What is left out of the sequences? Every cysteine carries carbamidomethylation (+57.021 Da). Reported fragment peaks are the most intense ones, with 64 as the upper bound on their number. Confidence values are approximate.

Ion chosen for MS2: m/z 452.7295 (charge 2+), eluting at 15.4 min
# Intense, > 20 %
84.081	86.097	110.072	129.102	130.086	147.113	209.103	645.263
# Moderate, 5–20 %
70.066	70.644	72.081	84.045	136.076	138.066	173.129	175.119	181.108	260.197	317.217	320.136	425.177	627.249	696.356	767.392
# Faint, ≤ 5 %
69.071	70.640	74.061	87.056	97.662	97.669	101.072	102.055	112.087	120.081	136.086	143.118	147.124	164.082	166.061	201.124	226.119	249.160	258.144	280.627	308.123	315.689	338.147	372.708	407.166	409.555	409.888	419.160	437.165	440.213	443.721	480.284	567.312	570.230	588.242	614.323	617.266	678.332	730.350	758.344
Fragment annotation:
mz,ion
84.081,K-NH3 immonium
86.097,L/I immonium
110.072,H immonium
129.102,y1-H2O
130.086,y1-NH3
136.076,Y immonium
147.113,y1
181.108,a2
209.103,b2
260.197,y2
308.123,internal-SGY
320.136,b3-H2O
338.147,b3
407.166,b4-H2O
425.177,b4
437.165,internal-Q[Deamidated]SGY
443.721,precursor-H2O++
480.284,y4
567.312,y5
617.266,a6
627.249,b6-H2O
645.263,b6
696.356,y6
730.350,a7
758.344,b7
767.392,y7
Best match: HAQ[Deamidated]SGYLK 0.65 / HAQ[Deamidated]SYGLK 0.35
The peaks leave doubt about the order of one residue pair.

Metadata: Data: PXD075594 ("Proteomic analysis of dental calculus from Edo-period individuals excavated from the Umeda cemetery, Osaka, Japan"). Experimental condition: organism: Homo sapiens; material: dental calculus (archaeological). Enzyme used for proteolysis: trypsin. Fragmentation: HCD; instrument: Q Exactive Plus.